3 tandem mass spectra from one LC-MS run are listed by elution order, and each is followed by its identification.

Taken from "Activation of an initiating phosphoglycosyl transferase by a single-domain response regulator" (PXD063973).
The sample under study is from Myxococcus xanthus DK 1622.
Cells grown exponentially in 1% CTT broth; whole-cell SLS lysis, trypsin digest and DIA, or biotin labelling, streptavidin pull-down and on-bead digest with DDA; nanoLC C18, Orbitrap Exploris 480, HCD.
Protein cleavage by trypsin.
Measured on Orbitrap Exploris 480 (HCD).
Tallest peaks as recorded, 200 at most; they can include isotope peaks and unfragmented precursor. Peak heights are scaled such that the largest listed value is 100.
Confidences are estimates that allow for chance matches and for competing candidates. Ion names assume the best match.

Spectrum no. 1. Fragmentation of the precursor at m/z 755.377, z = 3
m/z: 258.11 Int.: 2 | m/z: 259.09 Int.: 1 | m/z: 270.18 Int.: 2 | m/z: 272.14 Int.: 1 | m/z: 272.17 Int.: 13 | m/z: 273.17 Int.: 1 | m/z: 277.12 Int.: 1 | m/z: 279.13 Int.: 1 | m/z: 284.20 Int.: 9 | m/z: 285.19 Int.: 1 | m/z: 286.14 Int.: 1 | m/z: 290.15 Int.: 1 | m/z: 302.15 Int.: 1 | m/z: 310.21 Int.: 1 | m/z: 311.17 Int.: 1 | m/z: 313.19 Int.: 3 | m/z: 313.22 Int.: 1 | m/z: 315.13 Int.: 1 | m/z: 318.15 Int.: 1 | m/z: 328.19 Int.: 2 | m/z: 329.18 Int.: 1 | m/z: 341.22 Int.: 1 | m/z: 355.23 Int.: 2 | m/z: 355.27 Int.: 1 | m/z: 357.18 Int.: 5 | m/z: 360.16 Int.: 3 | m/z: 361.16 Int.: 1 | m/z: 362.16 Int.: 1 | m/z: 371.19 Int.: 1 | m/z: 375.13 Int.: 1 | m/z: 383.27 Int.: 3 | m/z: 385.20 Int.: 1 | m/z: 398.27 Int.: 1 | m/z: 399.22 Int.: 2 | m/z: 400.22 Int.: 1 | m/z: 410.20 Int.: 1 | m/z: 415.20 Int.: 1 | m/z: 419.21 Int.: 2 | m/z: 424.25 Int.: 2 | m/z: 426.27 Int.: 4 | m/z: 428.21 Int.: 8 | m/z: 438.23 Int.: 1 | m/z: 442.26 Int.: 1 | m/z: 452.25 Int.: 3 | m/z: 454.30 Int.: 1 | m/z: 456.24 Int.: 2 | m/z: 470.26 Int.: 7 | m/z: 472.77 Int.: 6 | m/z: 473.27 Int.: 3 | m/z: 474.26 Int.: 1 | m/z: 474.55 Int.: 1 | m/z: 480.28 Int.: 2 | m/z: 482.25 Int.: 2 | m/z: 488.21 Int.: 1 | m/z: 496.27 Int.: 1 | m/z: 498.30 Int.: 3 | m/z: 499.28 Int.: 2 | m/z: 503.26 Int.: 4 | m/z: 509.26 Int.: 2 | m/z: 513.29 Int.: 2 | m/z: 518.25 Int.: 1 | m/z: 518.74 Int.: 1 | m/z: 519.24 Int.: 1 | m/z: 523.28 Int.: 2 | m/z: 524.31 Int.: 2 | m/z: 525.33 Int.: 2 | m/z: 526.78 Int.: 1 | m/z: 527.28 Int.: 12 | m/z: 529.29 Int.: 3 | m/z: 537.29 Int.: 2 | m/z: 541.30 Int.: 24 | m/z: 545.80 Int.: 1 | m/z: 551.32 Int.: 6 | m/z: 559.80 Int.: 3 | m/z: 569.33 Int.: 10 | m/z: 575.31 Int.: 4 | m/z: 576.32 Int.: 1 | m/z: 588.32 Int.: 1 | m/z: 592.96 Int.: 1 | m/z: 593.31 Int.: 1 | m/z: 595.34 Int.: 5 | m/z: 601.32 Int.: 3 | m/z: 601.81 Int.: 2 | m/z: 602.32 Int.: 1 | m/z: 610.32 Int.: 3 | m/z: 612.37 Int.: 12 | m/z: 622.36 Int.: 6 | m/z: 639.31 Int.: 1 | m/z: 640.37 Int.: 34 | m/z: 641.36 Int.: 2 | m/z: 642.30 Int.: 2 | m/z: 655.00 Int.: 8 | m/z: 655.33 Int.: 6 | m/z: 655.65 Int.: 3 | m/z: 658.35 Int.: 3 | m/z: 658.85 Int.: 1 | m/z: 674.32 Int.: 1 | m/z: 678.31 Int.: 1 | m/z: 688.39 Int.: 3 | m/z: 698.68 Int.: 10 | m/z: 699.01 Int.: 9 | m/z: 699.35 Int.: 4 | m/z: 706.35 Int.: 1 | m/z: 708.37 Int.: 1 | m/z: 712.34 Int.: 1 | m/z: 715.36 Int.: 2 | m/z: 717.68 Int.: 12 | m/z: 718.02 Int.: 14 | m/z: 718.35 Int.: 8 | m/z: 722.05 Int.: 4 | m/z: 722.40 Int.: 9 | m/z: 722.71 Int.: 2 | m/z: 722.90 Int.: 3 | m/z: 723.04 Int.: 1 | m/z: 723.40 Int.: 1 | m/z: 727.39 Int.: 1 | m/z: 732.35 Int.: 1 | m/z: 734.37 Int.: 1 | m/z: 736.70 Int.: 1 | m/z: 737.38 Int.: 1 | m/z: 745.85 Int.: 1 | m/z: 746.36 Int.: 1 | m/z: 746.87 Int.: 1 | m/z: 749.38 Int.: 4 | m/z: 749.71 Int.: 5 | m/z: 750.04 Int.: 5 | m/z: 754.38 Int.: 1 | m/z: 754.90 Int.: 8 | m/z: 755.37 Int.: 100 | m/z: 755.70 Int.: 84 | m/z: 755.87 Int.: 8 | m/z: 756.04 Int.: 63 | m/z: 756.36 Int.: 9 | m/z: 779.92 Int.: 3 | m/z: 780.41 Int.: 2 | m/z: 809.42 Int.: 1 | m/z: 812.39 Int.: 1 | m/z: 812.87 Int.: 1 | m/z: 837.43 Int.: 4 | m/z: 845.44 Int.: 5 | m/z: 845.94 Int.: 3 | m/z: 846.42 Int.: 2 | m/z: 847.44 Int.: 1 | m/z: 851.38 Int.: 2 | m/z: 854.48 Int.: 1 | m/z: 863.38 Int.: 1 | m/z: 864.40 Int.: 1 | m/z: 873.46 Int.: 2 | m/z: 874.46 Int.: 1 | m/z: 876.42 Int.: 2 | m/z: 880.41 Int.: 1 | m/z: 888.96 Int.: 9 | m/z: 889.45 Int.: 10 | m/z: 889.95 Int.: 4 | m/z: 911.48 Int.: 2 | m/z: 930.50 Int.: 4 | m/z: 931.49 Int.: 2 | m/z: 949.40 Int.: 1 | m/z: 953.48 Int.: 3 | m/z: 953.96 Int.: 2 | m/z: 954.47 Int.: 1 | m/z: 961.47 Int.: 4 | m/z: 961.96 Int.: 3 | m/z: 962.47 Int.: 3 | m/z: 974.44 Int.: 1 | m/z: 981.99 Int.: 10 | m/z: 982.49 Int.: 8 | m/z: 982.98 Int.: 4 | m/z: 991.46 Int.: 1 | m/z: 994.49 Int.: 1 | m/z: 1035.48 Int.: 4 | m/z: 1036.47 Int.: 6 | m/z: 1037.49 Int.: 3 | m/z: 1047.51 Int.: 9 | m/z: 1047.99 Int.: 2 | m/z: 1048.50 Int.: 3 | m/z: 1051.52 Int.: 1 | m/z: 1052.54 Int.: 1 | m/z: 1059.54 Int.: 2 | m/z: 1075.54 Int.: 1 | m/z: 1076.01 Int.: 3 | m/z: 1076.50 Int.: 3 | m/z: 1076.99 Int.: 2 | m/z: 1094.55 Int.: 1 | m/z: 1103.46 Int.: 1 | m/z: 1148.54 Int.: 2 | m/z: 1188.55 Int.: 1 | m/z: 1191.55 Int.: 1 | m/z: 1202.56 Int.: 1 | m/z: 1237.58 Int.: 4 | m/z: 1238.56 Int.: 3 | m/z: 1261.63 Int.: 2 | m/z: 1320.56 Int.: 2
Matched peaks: y5 = 473.27; y7 +PA = 641.36; y9++ +FR = 472.77; y10++ +E = 537.29; y11++ +E = 601.81; y12++ +L = 658.35; y13++ +K = 722.40; y14++ +D = 779.92; y15++ +M = 845.44; y16++ +S = 888.96; y17++ +E = 953.48; y18++ +G = 981.99; y18+++ = 655.00; y19++ +M = 1047.51; y20++ +G = 1076.01; y20+++ = 717.68; b3 +LGM = 302.15; b5 +GE = 488.21; b9 = 949.40; b11 +LE = 1191.55; b12 +E = 1320.56; b14++ +FR = 812.39; y6-NH3 = 527.28; y11-NH3++ = 593.31; precursor-H2O+++ = 749.38; precursor+++ = 755.37; y18+++ 13C = 655.33; y12++ 13C = 658.85; y20+++ 13C = 718.02; y20+++ 13C2 = 718.35; y13++ 13C = 722.90; y13++ 13C2 = 723.40; precursor-H2O+++ 13C = 749.71; y14++ 13C = 780.41; y15++ 13C = 845.94; y16++ 13C = 889.45; y16++ 13C2 = 889.95; y18++ 13C = 982.49; y18++ 13C2 = 982.98; y20++ 13C = 1076.50
Peptide candidates:
1. LGMGESMDKLEEFRPAGLAGR | 0.99

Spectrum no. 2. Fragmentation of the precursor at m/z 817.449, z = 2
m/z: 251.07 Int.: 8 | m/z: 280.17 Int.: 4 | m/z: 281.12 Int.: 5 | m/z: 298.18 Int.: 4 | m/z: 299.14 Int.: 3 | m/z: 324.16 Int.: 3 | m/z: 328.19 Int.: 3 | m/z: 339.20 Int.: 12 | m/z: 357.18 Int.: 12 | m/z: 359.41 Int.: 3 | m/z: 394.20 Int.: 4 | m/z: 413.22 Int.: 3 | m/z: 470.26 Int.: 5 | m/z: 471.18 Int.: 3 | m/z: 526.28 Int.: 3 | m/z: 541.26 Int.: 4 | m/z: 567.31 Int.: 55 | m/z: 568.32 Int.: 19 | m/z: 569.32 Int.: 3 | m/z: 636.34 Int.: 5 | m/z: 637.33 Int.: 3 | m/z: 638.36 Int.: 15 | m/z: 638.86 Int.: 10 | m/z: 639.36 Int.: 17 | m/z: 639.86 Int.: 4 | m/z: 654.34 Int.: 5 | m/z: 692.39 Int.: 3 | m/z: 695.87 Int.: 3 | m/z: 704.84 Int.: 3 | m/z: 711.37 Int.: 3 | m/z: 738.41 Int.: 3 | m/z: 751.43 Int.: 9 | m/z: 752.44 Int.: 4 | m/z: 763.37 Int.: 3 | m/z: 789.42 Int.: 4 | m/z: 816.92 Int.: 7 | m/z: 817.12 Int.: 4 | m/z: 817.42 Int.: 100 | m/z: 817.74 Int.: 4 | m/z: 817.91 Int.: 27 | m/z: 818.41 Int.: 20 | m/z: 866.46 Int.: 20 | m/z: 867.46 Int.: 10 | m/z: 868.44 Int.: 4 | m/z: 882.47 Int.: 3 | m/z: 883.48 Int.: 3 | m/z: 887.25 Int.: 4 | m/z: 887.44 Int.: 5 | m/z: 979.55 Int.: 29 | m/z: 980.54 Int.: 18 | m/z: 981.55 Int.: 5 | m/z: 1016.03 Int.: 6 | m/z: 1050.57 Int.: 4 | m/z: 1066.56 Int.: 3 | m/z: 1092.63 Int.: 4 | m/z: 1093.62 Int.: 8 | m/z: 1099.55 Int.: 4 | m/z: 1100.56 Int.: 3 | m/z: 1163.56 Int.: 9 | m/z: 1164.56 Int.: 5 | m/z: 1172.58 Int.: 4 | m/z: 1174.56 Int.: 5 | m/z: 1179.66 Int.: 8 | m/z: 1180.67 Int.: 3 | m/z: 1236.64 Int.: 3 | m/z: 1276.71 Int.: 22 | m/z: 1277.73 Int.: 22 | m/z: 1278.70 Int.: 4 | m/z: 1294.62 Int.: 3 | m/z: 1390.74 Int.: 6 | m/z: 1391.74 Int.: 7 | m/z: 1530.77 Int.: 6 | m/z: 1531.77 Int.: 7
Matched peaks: y4 = 470.26; y5 +P = 567.31; y6 +A = 638.36; y7 +I = 751.43; y8 +D = 866.46; y9 +L = 979.55; y10 +I = 1092.63; y11 +S = 1179.66; y12 +P = 1276.71; y13 +N = 1390.74; y13++ = 695.87; b3 +LEN = 357.18; b5 +PS = 541.26; b6 +I = 654.34; b8 +LD = 882.47; b10 +IA = 1066.56; b6-H2O = 636.34; b6-NH3 = 637.33; internal PSI-H2O = 280.17; internal NPS-H2O = 281.12; internal PSI = 298.18; internal NPS = 299.14; internal PPE = 324.16; y5 13C = 568.32; y5 13C2 = 569.32; y6 13C = 639.36; y7 13C = 752.44; y8 13C = 867.46; y11 13C = 1180.67; y12 13C = 1277.73; y13 13C = 1391.74
Peptide candidates:
1. LENPSILDIAPPEPK with an M+1 precursor | 0.99

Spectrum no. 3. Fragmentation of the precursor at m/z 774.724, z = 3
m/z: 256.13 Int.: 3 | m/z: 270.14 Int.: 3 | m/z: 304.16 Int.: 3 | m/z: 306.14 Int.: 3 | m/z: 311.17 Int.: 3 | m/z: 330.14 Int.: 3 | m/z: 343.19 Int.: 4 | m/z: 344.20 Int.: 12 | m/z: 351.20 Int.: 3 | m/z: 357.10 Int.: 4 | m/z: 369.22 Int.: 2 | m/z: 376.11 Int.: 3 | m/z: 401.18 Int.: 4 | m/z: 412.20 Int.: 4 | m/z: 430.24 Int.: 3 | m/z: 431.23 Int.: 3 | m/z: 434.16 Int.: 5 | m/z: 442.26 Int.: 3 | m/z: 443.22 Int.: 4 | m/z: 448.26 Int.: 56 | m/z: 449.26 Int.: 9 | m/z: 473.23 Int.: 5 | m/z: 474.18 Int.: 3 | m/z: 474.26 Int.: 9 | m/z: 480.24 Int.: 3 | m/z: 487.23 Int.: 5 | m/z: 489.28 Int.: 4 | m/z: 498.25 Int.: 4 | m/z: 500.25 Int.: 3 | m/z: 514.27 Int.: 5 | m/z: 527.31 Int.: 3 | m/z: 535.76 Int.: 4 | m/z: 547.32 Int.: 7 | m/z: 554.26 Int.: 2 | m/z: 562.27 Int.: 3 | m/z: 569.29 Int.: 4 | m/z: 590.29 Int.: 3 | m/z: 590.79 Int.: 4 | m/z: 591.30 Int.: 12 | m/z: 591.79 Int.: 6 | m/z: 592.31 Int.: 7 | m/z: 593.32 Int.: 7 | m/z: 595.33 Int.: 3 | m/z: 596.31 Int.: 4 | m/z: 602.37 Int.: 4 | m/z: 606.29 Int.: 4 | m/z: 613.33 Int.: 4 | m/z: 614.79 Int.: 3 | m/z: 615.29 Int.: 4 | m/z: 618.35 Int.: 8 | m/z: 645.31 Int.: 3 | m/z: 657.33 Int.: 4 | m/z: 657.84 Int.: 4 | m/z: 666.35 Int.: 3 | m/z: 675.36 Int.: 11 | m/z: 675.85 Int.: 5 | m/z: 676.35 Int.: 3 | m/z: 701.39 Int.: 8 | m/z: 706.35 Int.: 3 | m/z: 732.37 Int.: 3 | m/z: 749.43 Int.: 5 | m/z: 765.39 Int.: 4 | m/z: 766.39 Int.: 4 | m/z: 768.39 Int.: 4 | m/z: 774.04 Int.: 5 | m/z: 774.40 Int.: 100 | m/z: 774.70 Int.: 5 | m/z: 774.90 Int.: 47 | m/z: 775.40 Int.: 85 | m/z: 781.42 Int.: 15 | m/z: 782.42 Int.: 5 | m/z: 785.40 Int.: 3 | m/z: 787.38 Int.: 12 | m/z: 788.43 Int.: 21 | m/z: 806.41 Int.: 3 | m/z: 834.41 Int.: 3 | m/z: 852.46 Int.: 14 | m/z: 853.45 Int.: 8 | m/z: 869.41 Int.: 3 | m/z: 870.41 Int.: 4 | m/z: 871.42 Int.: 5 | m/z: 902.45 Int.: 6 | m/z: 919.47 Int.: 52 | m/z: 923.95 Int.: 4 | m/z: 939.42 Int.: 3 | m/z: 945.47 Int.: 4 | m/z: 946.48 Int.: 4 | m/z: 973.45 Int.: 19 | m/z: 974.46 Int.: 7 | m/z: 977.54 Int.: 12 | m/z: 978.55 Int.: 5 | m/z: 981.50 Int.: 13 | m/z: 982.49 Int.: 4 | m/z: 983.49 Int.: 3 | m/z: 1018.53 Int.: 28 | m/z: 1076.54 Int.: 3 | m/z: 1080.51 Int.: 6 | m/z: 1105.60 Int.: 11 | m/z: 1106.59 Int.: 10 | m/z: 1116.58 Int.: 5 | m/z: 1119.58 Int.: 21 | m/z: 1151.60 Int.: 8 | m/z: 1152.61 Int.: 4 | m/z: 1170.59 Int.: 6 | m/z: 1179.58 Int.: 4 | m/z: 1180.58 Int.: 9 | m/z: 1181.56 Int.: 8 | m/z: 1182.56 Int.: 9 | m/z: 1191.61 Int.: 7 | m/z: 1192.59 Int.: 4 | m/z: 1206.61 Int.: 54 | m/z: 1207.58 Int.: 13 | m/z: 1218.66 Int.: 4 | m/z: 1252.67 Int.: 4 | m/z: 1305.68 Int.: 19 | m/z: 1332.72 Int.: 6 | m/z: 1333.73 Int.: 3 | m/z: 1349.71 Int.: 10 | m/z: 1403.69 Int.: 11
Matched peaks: y3 +FGK = 351.20; y4 +P = 448.26; y5 +V = 547.32; y6 +A = 618.35; y7 +Y = 781.42; y8 +A = 852.46; y9 +E = 981.50; y11 +GL = 1151.60; y12 +T = 1252.67; y13 +P = 1349.71; y13++ = 675.36; y14++ +W = 768.39; b3 +SQW(diox) = 434.16; b4 +K = 562.27; b6 +PQ = 787.38; b7 +W = 973.45; b7++ = 487.23; b8++ +P = 535.76; b10++ +TG = 614.79; y4-H2O = 430.24; y4-NH3 = 431.23; y13-H2O++ = 666.35; b10-NH3++ = 606.29; internal PTG = 256.13; internal AYA = 306.14; internal PQW = 412.20; internal PTGLE = 498.25; internal PTGLEA = 569.29; y4 13C = 449.26; b10++ 13C = 615.29; y13++ 13C = 675.85; y13++ 13C2 = 676.35; y7 13C = 782.42; b7 13C = 974.46; y9 13C = 982.49; y9 13C2 = 983.49; y11 13C = 1152.61
Peptide candidates:
1. SQW(diox)KPQWPTGLEAYAVPFGK | 0.85